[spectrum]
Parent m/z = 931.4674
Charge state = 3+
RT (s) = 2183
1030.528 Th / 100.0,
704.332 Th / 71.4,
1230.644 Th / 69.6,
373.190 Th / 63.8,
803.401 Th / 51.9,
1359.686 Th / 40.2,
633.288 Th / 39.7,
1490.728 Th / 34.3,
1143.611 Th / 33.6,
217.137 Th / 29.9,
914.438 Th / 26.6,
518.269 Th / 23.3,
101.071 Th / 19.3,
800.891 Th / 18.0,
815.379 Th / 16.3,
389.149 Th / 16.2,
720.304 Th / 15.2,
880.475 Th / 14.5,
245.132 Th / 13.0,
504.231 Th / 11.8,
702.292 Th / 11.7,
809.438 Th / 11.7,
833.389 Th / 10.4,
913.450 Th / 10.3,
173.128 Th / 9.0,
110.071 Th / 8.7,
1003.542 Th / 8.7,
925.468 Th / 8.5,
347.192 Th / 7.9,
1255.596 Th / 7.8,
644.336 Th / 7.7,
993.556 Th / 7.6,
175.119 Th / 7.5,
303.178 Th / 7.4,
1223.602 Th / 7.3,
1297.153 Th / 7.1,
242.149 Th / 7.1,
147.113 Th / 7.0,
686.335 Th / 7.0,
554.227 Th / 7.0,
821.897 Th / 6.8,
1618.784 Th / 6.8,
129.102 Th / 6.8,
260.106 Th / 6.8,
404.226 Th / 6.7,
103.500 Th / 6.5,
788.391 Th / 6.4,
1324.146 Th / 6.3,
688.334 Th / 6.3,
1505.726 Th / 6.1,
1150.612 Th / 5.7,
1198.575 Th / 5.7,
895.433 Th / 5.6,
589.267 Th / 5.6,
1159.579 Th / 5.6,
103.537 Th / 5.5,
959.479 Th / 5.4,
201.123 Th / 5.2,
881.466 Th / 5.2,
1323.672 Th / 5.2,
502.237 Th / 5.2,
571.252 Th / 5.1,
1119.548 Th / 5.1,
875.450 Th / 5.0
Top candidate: TVNDSLARFDASVEHFKQTALDAEK (prob. 90%)
Mods: none
Elemental formula: C121H190N34O42
Calculated monoisotopic mass: 2791.3777 Da
Intensity explained: 13%
Bond coverage: 8 of 24
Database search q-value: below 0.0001
Protein: Alanine--tRNA ligase (alaS, B2UKT4)
Residues: 790-814
Measured neutral mass: 2791.380 Da
Residues whose order the peaks leave open: T1-V2, N3-D10, A11-E14, Q18-D22, A23-E24
Ion assignments:
immonium Q	101.071
immonium H	110.071
y1-H2O+	129.102
y1+	147.113
a2+	173.128
b2+	201.123
y3+	347.192
y11++	644.336
b15++	821.897
y8+	875.450
b16++	895.433
precursor-H2O+++	925.468
b17++	959.479
y9+	1003.542
b10+	1119.548
y10+	1150.612
b22++	1223.602
b14+	1505.726
Another precursor seems to contribute: MIQMESLVQVADNTGAR (2+), giving y1+ 175.119, b2+ 245.132, y3+ 303.178, b3+ 373.190, y4+ 404.226, b4+ 504.231, y5+ 518.269, y7+ 704.332, b6+ 720.304, y8+ 803.401, b7+ 833.389, y10+ 1030.528, y11+ 1143.611, y12+ 1230.644, y13+ 1359.686, y14+ 1490.728, y15+ 1618.784

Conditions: Sample: Akkermansia muciniphila ATCC BAA-835. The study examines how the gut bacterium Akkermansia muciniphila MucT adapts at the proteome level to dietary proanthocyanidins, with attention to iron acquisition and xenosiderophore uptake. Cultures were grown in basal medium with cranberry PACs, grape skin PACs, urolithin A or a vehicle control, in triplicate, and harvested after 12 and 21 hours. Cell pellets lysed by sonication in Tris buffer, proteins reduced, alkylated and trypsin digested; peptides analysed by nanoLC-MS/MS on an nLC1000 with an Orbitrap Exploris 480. Experimental condition: strain: MucT (ATCC BAA-835); material: cells; medium: basal medium; treatment: vehicle control; time: 21 h. Proteolytic enzyme: trypsin. MS2 spectra: HCD, acquired on Orbitrap Exploris 480.